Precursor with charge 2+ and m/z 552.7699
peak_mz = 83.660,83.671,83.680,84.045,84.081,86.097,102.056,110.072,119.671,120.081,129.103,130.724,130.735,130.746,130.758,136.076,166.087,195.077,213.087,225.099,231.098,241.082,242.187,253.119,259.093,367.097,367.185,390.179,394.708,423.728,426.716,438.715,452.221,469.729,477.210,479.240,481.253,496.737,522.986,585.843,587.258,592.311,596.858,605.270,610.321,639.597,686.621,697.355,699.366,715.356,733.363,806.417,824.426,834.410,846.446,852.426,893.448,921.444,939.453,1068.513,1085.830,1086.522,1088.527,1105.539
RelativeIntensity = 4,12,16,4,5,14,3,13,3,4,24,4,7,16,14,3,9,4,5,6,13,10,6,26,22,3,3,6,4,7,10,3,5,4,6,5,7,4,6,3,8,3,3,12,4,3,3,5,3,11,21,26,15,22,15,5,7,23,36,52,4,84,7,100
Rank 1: EEIKQSHSF - almost certain
Elemental formula: C48H73N13O17
Calculated monoisotopic mass: 1103.5247 Da
Precursor mass error: +0.5 ppm
Matched intensity: 43%
Backbone bonds with an ion: 7 of 8
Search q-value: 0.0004
Observed mass: 1103.525 Da
Residues the ladder does not order: none
Matched peaks: 84.045 imm. E-H2O | 84.081 imm. K-NH3 | 86.097 imm. L/I | 102.056 a1 | 110.072 imm. H | 120.081 imm. F | 166.087 y1 | 231.098 a2 | 241.082 b2-H2O | 253.119 y2 | 259.093 b2 | 367.185 y6++ | 390.179 y3 | 423.728 y7++ | 426.716 b7++ | 477.210 y4 | 479.240 y8-H2O++ | 481.253 internal-KQSH | 587.258 y5-H2O | 605.270 y5 | 610.321 b5-H2O | 697.355 b6-H2O | 715.356 b6 | 733.363 y6 | 824.426 a7 | 834.410 b7-H2O | 846.446 y7 | 852.426 b7 | 921.444 b8-H2O | 939.453 b8

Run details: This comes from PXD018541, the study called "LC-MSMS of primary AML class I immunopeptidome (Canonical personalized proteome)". The sample was sourced from Homo sapiens. Experimental condition: material: xenograft tumor from NSG mouse; clinical group: acute myeloid leukemia; extract: MHC class I peptides. The peptides were analyzed without enzymatic digestion. The peptides were measured on Q Exactive HF.